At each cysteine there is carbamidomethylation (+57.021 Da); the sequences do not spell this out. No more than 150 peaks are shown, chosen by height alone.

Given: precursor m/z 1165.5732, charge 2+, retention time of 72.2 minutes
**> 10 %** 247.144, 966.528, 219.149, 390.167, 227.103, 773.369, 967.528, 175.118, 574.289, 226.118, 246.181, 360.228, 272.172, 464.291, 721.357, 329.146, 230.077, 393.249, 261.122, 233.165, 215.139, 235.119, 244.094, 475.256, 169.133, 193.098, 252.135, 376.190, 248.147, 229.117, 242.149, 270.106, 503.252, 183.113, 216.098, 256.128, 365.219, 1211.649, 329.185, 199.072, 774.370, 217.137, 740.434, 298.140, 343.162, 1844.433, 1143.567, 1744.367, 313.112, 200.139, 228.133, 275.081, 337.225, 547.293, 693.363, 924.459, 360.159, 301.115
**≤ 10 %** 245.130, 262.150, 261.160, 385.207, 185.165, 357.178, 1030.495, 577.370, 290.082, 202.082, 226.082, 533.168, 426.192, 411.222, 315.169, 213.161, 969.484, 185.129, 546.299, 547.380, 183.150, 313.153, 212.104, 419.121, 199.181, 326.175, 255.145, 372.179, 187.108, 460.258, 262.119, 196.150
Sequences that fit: {"VFIMDNCEELIPEYLAFVK": "fairly confident"}
Mods: only the fixed ones; Elemental formula: C108H164N22O31S2; Calculated mass: 2329.1374 Da; Precursor error: -2.4 ppm; Backbone bonds with an ion: 8 of 18; Measured neutral mass: 2329.132 Da; Order taken from the database: V1-F2, M4-I11, P12-E13, V18-K19
Assigned peaks: 247.144 = b2+, 966.528 = y8+, 219.149 = a2+, 390.167 = internal PEY, 967.528 = y8+ 13C, 574.289 = internal PEYLA, 246.181 = y2+, 360.228 = b3+, 464.291 = y4+, 721.357 = internal PEYLAF, 393.249 = y3+, 248.147 = b2+ 13C, 503.252 = internal IPEY, 740.434 = y6+, 360.159 = internal IMD, 577.370 = y5+, 533.168 = internal NCEE, 419.121 = internal CEE, 372.179 = internal EEL

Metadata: Enzymatic digestion was performed using trypsin. Ion dissociation was performed by HCD.